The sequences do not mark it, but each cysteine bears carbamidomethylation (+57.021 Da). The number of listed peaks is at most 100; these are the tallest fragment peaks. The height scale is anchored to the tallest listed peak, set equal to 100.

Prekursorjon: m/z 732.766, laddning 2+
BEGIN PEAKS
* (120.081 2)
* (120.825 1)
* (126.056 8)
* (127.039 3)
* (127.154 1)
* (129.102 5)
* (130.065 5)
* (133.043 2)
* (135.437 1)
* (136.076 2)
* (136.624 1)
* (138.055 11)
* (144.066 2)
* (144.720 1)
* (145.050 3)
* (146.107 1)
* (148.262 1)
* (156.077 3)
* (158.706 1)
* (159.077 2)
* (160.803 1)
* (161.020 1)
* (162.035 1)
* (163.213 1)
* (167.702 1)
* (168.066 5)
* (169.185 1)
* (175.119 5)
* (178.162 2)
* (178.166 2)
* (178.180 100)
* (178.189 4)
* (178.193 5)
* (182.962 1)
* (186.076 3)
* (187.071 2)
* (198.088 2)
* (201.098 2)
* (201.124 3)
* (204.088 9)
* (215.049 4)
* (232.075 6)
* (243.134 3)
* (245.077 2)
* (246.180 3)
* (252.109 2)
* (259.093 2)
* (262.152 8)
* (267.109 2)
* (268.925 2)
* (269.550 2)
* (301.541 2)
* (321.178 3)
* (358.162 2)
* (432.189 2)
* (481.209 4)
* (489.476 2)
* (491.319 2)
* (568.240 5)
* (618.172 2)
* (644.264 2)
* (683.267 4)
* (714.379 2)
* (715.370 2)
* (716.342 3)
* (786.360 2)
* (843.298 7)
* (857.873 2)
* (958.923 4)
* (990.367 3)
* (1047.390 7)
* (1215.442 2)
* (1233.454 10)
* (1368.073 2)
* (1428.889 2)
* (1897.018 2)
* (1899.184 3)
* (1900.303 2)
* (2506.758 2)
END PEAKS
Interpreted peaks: 321.178 [y3] | 481.209 [y4] | 568.240 [y5] | 683.267 [y6] | 843.298 [y7] | 990.367 [y8] | 1047.390 [y9] | 1233.454 [y11] | 232.075 [b2] | 129.102 [y1-H2O] | 1215.442 [y11-H2O] | 120.081 [imm(F)] | 133.043 [imm(C(cam))]
Top candidate: ACGEGFCDSCSSK
Confidence: 99%
Modified residues: only the fixed ones; Matched intensity: 18%; Bond coverage: 8 of 12; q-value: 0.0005; Observed mass: 1463.517 Da; Residues the ladder does not order: A1-C2, G3-E4, S11-K13

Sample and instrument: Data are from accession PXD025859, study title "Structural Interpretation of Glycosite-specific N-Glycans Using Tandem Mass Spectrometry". Experimental condition: organism: Mus musculus; material: brain; treatment: fucosidase. Protease used: trypsin. Acquisition: HCD on Orbitrap Fusion Lumos.